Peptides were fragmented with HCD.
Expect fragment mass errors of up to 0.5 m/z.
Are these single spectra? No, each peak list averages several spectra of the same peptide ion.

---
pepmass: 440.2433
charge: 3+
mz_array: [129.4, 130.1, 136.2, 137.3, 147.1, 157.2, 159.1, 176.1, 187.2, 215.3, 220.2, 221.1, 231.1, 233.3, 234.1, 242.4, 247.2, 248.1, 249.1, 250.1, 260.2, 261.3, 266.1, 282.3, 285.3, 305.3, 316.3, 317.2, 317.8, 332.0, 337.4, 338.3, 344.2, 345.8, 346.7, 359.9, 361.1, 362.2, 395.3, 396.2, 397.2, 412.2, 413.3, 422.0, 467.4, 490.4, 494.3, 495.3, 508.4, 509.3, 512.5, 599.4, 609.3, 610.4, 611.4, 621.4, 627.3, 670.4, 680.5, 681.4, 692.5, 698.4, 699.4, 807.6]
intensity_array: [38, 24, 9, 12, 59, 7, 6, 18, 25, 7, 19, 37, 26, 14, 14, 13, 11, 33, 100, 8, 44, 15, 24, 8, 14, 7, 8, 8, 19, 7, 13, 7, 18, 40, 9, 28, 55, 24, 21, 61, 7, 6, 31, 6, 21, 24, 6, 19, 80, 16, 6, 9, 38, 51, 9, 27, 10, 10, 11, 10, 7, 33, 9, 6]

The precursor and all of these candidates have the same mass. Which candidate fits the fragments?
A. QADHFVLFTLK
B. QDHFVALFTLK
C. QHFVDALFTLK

Choose C, QHFVDALFTLK.

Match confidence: almost certain
What each peak is:
| m/z | ion |
|---|---|
| 130.1 | y1-NH3 |
| 147.1 | y1 |
| 248.1 | b2-H2O |
| 249.1 | b2-NH3 |
| 260.2 | y2 |
| 266.1 | b2 |
| 305.3 | b5-H2O++ |
| 344.2 | y3-NH3 |
| 361.1 | y3 |
| 395.3 | b3-H2O or y7-H2O++ |
| 396.2 | b3-NH3 |
| 413.3 | b3 |
| 494.3 | b4-H2O |
| 508.4 | y4 |
| 509.3 | y4 isotope |
| 609.3 | b5-H2O |
| 621.4 | y5 |
| 627.3 | b5 |
| 692.5 | y6 |
| 698.4 | b6 |
| 699.4 | b6 isotope |
| 807.6 | y7 |